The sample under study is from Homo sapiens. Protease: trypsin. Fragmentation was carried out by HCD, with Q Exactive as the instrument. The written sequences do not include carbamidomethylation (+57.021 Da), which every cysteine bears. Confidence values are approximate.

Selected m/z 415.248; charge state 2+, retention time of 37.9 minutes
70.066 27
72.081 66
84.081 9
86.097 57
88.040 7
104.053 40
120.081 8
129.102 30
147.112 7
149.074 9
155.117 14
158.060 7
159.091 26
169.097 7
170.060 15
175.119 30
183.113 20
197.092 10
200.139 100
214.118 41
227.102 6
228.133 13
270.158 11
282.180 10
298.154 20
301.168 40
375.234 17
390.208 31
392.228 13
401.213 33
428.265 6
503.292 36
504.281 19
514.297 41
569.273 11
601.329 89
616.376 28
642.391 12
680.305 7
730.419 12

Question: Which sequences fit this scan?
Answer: VNILTNR, 99%

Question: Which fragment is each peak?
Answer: [(72.081, "imm. V"), (86.097, "imm. L/I"), (214.118, "b2"), (503.292, "y4"), (390.208, "y3"), (175.119, "y1"), (616.376, "y5"), (730.419, "y6"), (197.092, "b2-NH3")]

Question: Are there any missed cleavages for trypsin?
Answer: None.

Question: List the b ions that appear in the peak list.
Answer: b2.

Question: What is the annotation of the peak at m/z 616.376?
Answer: The signal at m/z 616.376 is annotated y5: the last 5 residues (ILTNR), charge 1+.